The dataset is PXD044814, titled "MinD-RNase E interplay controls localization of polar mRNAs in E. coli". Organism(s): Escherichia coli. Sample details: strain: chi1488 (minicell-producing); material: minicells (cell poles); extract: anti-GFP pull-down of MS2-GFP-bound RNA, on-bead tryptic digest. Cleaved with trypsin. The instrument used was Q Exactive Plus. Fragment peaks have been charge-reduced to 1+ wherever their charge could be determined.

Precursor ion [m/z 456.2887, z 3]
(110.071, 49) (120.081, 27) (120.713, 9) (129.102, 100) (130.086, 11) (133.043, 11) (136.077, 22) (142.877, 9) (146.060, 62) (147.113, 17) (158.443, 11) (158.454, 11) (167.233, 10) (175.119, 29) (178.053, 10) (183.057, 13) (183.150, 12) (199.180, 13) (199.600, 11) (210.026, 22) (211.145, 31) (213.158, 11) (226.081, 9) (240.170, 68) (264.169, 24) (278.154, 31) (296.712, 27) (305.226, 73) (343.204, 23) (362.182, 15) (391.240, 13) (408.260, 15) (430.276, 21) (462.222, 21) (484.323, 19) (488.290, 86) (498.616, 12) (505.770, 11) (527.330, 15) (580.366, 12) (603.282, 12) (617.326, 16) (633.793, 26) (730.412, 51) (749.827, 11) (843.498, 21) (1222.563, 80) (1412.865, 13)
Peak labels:
- 147.11: y1
- 278.15: y2
- 391.24: y3
- 488.29: y4
- 617.33: y5
- 730.41: y6
- 843.50: y7
- 129.10: y1-18
- 130.09: y1-17
- 408.26: b4-17
Best match: KAKPVLLEPIMK (0.99)
PTMs: none
Theoretical neutral mass: 1365.8418 Da
Bond coverage: 7 of 11
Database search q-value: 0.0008